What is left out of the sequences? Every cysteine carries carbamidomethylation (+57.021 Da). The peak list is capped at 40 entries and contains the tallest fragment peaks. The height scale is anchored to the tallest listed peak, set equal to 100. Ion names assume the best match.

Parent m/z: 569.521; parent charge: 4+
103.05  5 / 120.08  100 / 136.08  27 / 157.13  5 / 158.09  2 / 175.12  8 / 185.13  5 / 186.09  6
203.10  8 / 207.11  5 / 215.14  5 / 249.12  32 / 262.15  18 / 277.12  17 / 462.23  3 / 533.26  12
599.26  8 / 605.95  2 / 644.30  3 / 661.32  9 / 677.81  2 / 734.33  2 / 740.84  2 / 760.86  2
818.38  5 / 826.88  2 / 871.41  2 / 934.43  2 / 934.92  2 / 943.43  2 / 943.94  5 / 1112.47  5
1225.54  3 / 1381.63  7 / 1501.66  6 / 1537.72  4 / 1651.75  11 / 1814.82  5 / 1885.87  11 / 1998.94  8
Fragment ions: 175.12 y1 +R | 262.15 y2 +S | 462.23 y4 +AE | 533.26 y5 +A | 661.32 y6 +Q | 599.26 y11 2+ | 1381.63 y13 +AI | 740.84 y14 2+ +V | 1537.72 y15 +G | 1651.75 y16 +N | 1814.82 y17 +Y | 1885.87 y18 +A | 943.43 y18 2+ | 1998.94 y19 +L | 277.12 b2 +FE | 1501.66 b14 | 158.09 y1-NH3 | 644.30 y6-NH3 | 871.41 y8-NH3 | 760.86 y15-NH3 2+ | 934.43 y18-H2O 2+ | 934.92 y18-NH3 2+ | 249.12 a2 | 157.13 internal LA-CO | 185.13 internal LA | 120.08 immonium F | 136.08 immonium Y
Top hit: FELAYNGVAIAAENLQAAESR with a calcium ion in place of two protons (+37.947 Da); the site is not settled (fairly confident)
Measured neutral mass: 2274.055 Da

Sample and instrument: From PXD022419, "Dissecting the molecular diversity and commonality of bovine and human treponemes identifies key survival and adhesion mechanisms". Sample details: material: cell pellet. The digesting enzyme was trypsin. The instrument used was Q Exactive.